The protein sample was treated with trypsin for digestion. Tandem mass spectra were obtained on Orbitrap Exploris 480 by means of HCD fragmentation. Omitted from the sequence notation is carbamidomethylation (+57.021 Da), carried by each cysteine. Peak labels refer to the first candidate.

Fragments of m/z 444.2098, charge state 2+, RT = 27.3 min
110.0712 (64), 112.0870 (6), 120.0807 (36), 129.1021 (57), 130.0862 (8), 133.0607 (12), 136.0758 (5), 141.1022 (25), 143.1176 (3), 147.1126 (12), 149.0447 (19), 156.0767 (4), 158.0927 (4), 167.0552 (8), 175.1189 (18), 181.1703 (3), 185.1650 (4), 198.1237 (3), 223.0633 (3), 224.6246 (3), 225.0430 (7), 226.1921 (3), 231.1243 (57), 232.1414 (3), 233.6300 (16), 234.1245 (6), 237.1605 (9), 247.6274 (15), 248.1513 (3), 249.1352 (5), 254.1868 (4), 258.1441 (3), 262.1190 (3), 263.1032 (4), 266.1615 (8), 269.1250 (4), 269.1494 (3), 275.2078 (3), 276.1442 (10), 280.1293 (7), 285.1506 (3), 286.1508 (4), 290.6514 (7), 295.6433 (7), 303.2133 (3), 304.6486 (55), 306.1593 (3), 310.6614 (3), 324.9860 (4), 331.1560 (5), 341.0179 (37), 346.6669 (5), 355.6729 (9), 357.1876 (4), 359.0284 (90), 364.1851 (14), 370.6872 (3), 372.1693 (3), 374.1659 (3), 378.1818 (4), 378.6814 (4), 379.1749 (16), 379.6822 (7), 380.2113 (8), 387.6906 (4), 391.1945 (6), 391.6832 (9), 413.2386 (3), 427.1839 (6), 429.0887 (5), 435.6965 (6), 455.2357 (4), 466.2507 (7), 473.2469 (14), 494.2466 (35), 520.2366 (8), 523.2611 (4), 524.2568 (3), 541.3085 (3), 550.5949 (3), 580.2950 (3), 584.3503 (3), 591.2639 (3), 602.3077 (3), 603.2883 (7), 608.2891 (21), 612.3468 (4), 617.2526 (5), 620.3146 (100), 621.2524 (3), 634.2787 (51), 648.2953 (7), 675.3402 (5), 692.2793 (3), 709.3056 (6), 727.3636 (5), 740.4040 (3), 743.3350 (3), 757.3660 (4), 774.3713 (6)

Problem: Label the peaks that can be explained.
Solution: 133.0607 = y1 +N; 280.1293 = y2 +F; 286.1508 = b2 +ER; 357.1876 = b3 +A; 494.2466 = b4 +H; 247.6274 = b4++; 608.2891 = b5 +N; 304.6486 = b5++; 378.1818 = b6++ +F; 262.1190 = y2-H2O; 263.1032 = y2-NH3; 269.1250 = b2-NH3; 591.2639 = b5-NH3; 295.6433 = b5-H2O++; 466.2507 = a4; 580.2950 = a5; 435.6965 = p-NH3++; 110.0712 = immonium H; 112.0870 = immonium R-NH3; 120.0807 = immonium F

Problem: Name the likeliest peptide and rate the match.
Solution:
1. ERAHNFN: strong

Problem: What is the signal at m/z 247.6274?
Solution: The ion b4++ accounts for m/z 247.6274: the first 4 residues (ERAH), charge 2+.

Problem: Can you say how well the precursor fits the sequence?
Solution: The m/z calculates to 444.2096, so the error is +0.5 ppm.

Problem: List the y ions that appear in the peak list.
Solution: y1 and y2.